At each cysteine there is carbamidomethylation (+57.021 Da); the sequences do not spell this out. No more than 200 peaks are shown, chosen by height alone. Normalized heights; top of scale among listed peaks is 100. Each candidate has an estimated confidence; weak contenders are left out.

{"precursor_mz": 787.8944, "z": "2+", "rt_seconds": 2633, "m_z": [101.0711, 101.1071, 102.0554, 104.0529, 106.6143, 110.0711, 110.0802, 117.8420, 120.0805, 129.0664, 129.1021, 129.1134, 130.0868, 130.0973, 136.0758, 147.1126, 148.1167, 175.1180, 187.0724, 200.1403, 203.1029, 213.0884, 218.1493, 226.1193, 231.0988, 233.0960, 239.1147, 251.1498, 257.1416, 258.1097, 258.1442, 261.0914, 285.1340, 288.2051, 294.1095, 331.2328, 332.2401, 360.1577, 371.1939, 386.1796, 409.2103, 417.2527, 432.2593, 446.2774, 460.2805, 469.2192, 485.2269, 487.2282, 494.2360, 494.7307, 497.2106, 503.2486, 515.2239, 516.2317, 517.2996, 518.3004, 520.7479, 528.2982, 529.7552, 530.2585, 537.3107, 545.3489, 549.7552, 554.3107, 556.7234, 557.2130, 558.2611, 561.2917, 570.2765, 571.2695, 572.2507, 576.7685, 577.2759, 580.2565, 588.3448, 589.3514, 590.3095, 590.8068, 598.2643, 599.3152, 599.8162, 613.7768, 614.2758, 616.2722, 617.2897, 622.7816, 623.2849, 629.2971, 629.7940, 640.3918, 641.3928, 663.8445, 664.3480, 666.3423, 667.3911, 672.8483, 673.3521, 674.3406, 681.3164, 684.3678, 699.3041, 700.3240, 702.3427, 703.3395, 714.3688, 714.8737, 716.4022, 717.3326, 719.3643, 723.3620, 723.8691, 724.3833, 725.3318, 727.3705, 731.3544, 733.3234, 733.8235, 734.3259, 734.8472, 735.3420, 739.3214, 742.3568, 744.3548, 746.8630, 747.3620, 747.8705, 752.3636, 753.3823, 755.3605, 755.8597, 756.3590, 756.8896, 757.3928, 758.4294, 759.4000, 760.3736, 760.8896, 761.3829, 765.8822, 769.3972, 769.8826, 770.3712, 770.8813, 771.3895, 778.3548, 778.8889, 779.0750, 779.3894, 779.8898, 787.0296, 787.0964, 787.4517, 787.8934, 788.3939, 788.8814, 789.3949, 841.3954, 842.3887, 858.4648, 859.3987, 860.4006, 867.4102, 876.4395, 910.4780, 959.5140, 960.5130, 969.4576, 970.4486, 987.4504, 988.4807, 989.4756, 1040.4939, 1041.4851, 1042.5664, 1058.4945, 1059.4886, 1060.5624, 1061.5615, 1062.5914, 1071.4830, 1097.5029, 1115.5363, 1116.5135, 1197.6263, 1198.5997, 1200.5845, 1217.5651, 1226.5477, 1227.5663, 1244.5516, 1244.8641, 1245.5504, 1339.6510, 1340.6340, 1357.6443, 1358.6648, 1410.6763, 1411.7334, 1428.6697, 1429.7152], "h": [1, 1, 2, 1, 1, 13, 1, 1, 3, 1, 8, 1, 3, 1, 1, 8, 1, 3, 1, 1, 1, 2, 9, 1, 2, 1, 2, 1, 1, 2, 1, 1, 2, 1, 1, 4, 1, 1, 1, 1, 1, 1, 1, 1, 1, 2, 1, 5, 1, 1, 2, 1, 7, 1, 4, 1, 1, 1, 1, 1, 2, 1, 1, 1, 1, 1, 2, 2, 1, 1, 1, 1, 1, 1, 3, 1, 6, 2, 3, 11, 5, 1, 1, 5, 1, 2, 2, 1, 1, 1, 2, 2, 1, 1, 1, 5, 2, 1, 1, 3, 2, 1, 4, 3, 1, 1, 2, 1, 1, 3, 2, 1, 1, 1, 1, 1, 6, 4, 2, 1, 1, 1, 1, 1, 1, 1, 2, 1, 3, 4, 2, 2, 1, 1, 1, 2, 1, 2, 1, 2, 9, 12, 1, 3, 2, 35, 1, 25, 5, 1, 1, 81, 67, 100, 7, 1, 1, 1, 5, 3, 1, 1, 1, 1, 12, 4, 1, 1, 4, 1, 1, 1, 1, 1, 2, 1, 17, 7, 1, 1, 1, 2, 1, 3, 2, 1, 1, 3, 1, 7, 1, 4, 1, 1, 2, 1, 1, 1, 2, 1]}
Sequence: ETFHTTAAQAGEIAK
Confidence in the match: 99%
Mods: none; Monoisotopic mass: 1573.7736 Da; Bonds covered: 13 of 14; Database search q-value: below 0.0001; Protein: Ribonuclease Z (rnz, A0A6N2WM32); Measured neutral mass: 1573.774 Da; Residues whose order the peaks leave open: none
What each peak is:
m/z 147.1126: y1+
m/z 218.1493: y2+
m/z 331.2328: y3+
m/z 460.2805: y4+
m/z 517.2996: y5+
m/z 588.3448: y6+
m/z 716.4022: y7+
m/z 858.4648: y9+
m/z 959.5140: y10+
m/z 1060.5624: y11+
m/z 1197.6263: y12+
m/z 599.3152: y12++
m/z 672.8483: y13++
m/z 723.3620: y14++
m/z 231.0988: b2+
m/z 515.2239: b4+
m/z 616.2722: b5+
m/z 717.3326: b6+
m/z 859.3987: b8+
m/z 987.4504: b9+
m/z 494.2360: b9++
m/z 1058.4945: b10+
m/z 529.7552: b10++
m/z 558.2611: b11++
m/z 1244.5516: b12+
m/z 622.7816: b12++
m/z 1357.6443: b13+
m/z 1428.6697: b14+
m/z 129.1021: y1-H2O+
m/z 130.0868: y1-NH3+
m/z 200.1403: y2-H2O+
m/z 1042.5664: y11-H2O+
m/z 590.3095: y12-H2O++
m/z 663.8445: y13-H2O++
m/z 714.3688: y14-H2O++
m/z 714.8737: y14-NH3++
m/z 213.0884: b2-H2O+
m/z 360.1577: b3-H2O+
m/z 497.2106: b4-H2O+
m/z 598.2643: b5-H2O+
m/z 699.3041: b6-H2O+
m/z 841.3954: b8-H2O+
m/z 969.4576: b9-H2O+
m/z 485.2269: b9-H2O++
m/z 1040.4939: b10-H2O+
m/z 520.7479: b10-H2O++
m/z 1097.5029: b11-H2O+
m/z 549.7552: b11-NH3++
m/z 1226.5477: b12-H2O+
m/z 613.7768: b12-H2O++
m/z 1339.6510: b13-H2O+
m/z 1340.6340: b13-NH3+
m/z 1410.6763: b14-H2O+
m/z 102.0554: a1+
m/z 203.1029: a2+
m/z 487.2282: a4+
m/z 778.8889: prec-H2O++
m/z 787.8934: prec++
m/z 129.0664: int. AG
m/z 187.0724: int. GE
m/z 239.1147: int. HT
m/z 257.1416: int. FH-CO
m/z 258.1097: int. AGE
m/z 285.1340: int. FH
m/z 371.1939: int. AGEI
m/z 386.1796: int. TFH
m/z 101.0711: immonium Q
m/z 101.1071: immonium K
m/z 110.0711: immonium H
m/z 120.0805: immonium F
m/z 148.1167: y1+ isotope
m/z 516.2317: b4+ isotope
m/z 518.3004: y5+ isotope
m/z 530.2585: b10++ isotope
m/z 589.3514: y6+ isotope
m/z 590.8068: y12-H2O++ isotope
m/z 599.8162: y12++ isotope
m/z 614.2758: b12-H2O++ isotope
m/z 623.2849: b12++ isotope
m/z 664.3480: y13-H2O++ isotope
m/z 673.3521: y13++ isotope
m/z 723.8691: y14++ isotope
m/z 779.3894: prec-H2O++ isotope
m/z 779.8898: prec-H2O++ 2nd isotope
m/z 788.3939: prec++ isotope
m/z 860.4006: b8+ isotope
m/z 960.5130: y10+ isotope
m/z 1059.4886: b10+ isotope
m/z 1061.5615: y11+ isotope
m/z 1245.5504: b12+ isotope

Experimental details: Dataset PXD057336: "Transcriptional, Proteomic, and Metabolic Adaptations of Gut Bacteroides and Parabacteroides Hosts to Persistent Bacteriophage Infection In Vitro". Digestion was done with trypsin. Fragmentation: HCD; instrument: Orbitrap Exploris 480.